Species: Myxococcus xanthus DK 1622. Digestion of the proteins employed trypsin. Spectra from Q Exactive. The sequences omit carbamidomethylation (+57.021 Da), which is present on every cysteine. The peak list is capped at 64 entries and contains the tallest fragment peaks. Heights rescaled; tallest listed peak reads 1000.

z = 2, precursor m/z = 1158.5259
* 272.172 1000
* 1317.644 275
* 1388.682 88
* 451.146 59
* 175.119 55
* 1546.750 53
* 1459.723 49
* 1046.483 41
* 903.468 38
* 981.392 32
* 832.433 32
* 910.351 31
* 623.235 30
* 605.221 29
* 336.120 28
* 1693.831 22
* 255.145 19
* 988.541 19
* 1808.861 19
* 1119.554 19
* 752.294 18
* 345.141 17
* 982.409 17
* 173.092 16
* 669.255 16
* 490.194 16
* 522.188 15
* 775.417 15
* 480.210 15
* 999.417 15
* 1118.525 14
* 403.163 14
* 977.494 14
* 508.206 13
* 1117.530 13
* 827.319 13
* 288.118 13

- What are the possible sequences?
  TADGYDFSAAPTSEAGGFLADPR [99%]

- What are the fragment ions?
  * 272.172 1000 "y(2)"
* 1317.644 275 "y(13)"
* 1388.682 88 "y(14)"
* 451.146 59 "DGYD internal"
* 175.119 55 "y(1)"
* 1546.750 53 "y(16)"
* 1459.723 49 "y(15)"
* 1046.483 41 "?"
* 903.468 38 "y(9)"
* 981.392 32 "b(10)-H2O"
* 832.433 32 "y(8)"
* 910.351 31 "b(9)-H2O"
* 623.235 30 "b(6)"
* 605.221 29 "b(6)-H2O"
* 336.120 28 "DGY internal"
* 1693.831 22 "y(17)"
* 255.145 19 "y(2)-NH3"
* 988.541 19 "?"
* 1808.861 19 "y(18)"
* 1119.554 19 "y(11)"
* 752.294 18 "b(7)-H2O"
* 345.141 17 "b(4)"
* 982.409 17 "?"
* 173.092 16 "b(2)"
* 669.255 16 "?"
* 490.194 16 "b(5)-H2O"
* 522.188 15 "?"
* 775.417 15 "y(7)"
* 480.210 15 "a(5)"
* 999.417 15 "b(10)"
* 1118.525 14 "?"
* 403.163 14 "?"
* 977.494 14 "?"
* 508.206 13 "b(5)"
* 1117.530 13 "?"
* 827.319 13 "?"
* 288.118 13 "b(3)"